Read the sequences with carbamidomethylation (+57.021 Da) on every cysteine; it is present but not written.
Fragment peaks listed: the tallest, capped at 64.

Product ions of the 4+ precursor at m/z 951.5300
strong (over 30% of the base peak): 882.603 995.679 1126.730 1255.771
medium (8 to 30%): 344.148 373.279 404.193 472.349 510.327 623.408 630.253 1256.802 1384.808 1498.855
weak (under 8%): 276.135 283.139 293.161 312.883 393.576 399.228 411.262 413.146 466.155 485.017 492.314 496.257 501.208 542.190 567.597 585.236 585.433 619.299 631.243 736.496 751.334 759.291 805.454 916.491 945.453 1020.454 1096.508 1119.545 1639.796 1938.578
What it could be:
1. (ac)-VVLEHEEVRAGAVSALAKFGAQNEEMLPSILVLLK	good, 90%
PTMs: acetylation on the N-terminus
Formula: C171H284N44O51S
Mass error: +5.4 ppm
Matched intensity: 61%
Protein match: Coatomer subunit gamma-1 (COPG1, Q9Y678)
Protein's organism: Homo sapiens
Precursor neutral mass: 3802.091 Da
Fragment ions: 373.279 is y3; 472.349 is y4; 585.433 is y5; 882.603 is y8; 995.679 is y9; 1126.730 is y10; 1255.771 is y11; 1384.808 is y12; 1498.855 is y13; 805.454 is y14-NH3^2; 276.135 is int(FGA); 404.193 is int(FGAQ); 411.262 is int(LPSI); 510.327 is int(PSILV)

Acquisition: Organism of origin: Homo sapiens. Enzyme used for proteolysis: trypsin. Precursor fragmentation: HCD.